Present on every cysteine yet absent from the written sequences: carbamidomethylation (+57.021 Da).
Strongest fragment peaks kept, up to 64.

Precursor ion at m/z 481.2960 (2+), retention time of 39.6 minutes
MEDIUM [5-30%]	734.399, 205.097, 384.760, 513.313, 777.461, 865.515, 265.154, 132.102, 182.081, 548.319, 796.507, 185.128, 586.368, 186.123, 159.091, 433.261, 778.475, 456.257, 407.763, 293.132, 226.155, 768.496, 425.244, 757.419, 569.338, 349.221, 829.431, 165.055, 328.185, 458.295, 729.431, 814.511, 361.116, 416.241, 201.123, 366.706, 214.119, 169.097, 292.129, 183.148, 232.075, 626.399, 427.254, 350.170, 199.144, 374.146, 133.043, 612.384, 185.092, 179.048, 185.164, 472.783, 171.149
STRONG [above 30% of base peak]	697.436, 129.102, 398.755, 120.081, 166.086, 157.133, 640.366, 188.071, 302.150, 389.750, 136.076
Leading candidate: ALDRLKVF
Conf.: near certain, 99%
Not ruled out: none
PTMs: none | Monoisotopic mass: 960.5757 Da | Backbone bonds with an ion: 5 of 7 | Species: Homo sapiens | Observed mass: 960.577 Da | Cleavage: one end was not made by the enzyme | Order taken from the database: A1-L2, D3-R4
Annotated peaks: F immonium 120.081 | a2 157.133 | y1 166.086 | b2 185.128 | y2 265.154 | b6²⁺ 349.221 | b7-H2O²⁺ 389.750 | b7²⁺ 398.755 | b4 456.257 | precursor-NH3²⁺ 472.783 | int(DRLK) 513.313 | b5 569.338 | b6 697.436 | y6 777.461 | b7 796.507

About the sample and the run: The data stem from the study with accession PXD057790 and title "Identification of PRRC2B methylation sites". The sample originates from Homo sapiens. The study asks whether arginines in the RG-rich regions of the human RNA-binding protein PRRC2B are methylated. HA-tagged PRRC2B was immunoprecipitated from transfected HEK 293T cells, digested with chymotrypsin and analysed by LC-MS/MS to map methylated arginines. Experimental condition: strain: HEK 293T; extract: chymotrypsin digest. Protein digestion was performed with chymotrypsin. Instrument: Q Exactive, HCD.